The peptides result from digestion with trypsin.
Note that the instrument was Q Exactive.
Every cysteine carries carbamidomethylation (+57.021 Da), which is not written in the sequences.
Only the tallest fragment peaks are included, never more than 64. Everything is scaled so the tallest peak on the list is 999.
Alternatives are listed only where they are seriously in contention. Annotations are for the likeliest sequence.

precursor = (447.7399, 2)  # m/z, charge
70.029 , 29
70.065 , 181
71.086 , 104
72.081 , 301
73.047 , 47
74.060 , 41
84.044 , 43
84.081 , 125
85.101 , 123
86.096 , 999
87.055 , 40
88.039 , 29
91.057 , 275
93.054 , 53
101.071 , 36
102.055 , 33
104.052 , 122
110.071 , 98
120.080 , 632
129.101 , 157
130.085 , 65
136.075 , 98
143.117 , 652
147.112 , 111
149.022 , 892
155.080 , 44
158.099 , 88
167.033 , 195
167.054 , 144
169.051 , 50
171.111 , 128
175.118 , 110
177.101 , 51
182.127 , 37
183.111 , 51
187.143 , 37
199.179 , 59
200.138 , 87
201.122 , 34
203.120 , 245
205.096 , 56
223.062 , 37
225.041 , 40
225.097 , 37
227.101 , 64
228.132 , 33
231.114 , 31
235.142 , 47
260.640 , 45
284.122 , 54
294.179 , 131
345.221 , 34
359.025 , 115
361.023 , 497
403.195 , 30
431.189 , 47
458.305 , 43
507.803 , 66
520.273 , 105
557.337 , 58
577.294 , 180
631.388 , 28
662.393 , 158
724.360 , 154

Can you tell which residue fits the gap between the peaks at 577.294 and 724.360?
Gap of 147.066 observed, consistent with residue mass 147.068 for phenylalanine (F).

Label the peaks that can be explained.
m/z 147.112: y1 +K
m/z 294.179: y2 +F
m/z 520.273: y4 +PE
m/z 260.640: y4^2
m/z 577.294: y5 +G
m/z 724.360: y6 +F
m/z 171.111: b2 +GL
m/z 129.101: y1-H2O
m/z 130.085: y1-NH3
m/z 143.117: a2
m/z 284.122: int GPE
m/z 431.189: int FGPE
m/z 70.065: P immonium
m/z 84.044: E-H2O immonium
m/z 84.081: K-NH3 immonium
m/z 86.096: L/I immonium
m/z 102.055: E immonium
m/z 120.080: F immonium

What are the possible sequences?
GLFGPEFK
Est. probability: 99%